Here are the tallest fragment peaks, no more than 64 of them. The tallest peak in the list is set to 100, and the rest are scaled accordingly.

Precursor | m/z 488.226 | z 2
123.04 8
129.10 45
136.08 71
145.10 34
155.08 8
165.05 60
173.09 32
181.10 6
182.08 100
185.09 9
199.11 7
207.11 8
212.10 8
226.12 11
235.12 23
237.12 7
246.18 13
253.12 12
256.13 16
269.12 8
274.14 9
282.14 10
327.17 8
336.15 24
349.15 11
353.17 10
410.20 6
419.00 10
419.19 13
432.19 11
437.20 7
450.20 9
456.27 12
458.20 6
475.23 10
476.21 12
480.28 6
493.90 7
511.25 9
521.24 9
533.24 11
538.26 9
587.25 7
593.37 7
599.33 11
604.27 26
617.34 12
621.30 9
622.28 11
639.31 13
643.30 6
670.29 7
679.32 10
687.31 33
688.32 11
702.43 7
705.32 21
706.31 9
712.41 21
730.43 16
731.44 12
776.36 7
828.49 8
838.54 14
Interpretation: TATYGQTAY (0.99)
Intensity explained: 45%
Backbone bonds with an ion: 6 of 8
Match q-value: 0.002
From protein: RNA-binding protein EWS (EWSR1, Q01844)
Location: 58-66
Protein's organism: Homo sapiens
Measured neutral mass: 974.437 Da
Order not shown by the fragments: T1-A2, G5-Q6
Fragment matches: y1 at 182.08 | y2 at 253.12 | b2 at 173.09 | b3 at 274.14 | b4 at 437.20 | b6 at 622.28 | y3-H2O at 336.15 | y5-H2O at 521.24 | b2-H2O at 155.08 | b3-H2O at 256.13 | b4-H2O at 419.19 | b5-H2O at 476.21 | b6-H2O at 604.27 | b7-H2O at 705.32 | b7-NH3 at 706.31 | b8-H2O at 776.36 | a2 at 145.10 | int YGQ at 349.15 | int TYGQ at 450.20 | Y immonium at 136.08

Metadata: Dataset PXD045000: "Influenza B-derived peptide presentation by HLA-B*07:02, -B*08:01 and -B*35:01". Organism of origin: Homo sapiens. Experimental condition: strain: C1R.B*35:01; material: B-lymphoblastoid cells; genotype: transfected with HLA-B*35:01; treatment: uninfected; extract: HLA class I peptides immunopurified with W6/32 antibody; fraction: pool 7. Protease: none. Data acquired on Q Exactive.